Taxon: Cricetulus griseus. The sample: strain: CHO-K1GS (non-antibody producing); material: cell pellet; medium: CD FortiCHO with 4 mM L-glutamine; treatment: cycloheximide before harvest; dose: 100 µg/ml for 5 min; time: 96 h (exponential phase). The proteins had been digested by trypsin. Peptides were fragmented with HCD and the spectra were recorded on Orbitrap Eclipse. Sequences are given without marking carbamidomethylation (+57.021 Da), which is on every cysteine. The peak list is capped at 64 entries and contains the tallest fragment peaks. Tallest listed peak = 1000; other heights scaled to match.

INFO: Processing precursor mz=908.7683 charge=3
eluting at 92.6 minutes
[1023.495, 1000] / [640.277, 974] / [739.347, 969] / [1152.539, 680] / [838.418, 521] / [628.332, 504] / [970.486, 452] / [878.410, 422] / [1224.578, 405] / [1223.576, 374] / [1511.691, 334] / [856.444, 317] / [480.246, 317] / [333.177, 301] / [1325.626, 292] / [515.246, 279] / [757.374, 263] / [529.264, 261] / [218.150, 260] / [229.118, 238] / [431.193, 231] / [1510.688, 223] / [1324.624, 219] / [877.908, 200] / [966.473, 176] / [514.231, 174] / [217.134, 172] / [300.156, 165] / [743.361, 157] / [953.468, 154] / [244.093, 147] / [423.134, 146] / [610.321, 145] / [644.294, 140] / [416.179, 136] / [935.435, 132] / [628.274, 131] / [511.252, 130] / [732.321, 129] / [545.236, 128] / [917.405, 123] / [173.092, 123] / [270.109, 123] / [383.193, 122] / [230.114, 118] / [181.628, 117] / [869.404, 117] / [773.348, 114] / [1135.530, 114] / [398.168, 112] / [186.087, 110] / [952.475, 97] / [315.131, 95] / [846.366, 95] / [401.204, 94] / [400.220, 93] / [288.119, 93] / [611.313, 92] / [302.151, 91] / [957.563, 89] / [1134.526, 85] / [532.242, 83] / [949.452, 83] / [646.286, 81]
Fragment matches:
ion	m/z
y2 +AK	218.15
y3 +D	333.18
y4 +F	480.25
y5 +C	640.28
y6 +V	739.35
y7 +V	838.42
y8 +Q	966.47
y9 +G	1023.50
y10 +E	1152.54
y11 +A	1223.58
y12 +T	1324.62
y14 +GE	1510.69
y16++ +PF	877.91
b2 +ID	229.12
b3 +A	300.16
b4 +T	401.20
b5 +Q	529.26
b6 +V	628.33
b7 +E	757.37
b8 +V	856.44
b9 +N	970.49
y8-NH3	949.45
y10-H2O	1134.53
b4-H2O	383.19
b5-H2O	511.25
b6-H2O	610.32
b9-H2O	952.48
b9-NH3	953.47
int(AT)	173.09
int(GQ)	186.09
int(TQ)	230.11
int(DAT-H2O)	270.11
int(DAT)	288.12
int(PFG)	302.15
int(EGQ)	315.13
int(ATQV)	400.22
int(DATQ)	416.18
int(CFD)	423.13
int(PFGE)	431.19
int(PFGET)	532.24
y10-H2O M+1	1135.53
y11 M+1	1224.58
y12 M+1	1325.63
y14 M+1	1511.69
ID: IDATQVEVNPFGETAEGQVVCFDAK [99%]
Chemical formula: C118H182N30O42S | Monoisotopic mass: 2723.2749 Da | Precursor error: +3.0 ppm | Cleavages seen: 20 of 24 | Precursor neutral mass: 2723.283 Da | Order not fixed by the main ion series: I1-D2, P10-F11, G12-E13, A24-K25